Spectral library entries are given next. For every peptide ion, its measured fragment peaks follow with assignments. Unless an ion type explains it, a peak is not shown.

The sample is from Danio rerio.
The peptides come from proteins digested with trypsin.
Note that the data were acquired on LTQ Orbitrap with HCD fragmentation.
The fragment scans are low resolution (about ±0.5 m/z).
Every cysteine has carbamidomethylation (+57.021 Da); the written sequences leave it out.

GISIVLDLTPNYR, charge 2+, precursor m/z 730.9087
143.15 (int. 1222) a2
157.07 (int. 1765) y1-H2O
171.14 (int. 825) b2
240.16 (int. 2075) b3-H2O
258.18 (int. 1417) b3
343.32 (int. 775) a4
353.22 (int. 1852) b4-H2O
371.30 (int. 842) b4
442.20 (int. 1063) a5
452.25 (int. 1211) y3 or b5-H2O
532.32 (int. 801) y4-NH3
549.27 (int. 3074) y4
550.25 (int. 591) y4 13C
650.30 (int. 2595) y5
651.29 (int. 699) y5 13C
698.54 (int. 558) b7
763.45 (int. 2788) y6
764.38 (int. 1265) y6 13C
878.38 (int. 4846) y7
879.48 (int. 1903) y7 13C
991.48 (int. 10000) y8
992.50 (int. 3579) y8 13C
1090.54 (int. 4768) y9
1091.63 (int. 2668) y9 13C
1203.60 (int. 340) y10
1290.76 (int. 883) y11
1291.74 (int. 300) y11 13C
Confidence: 99%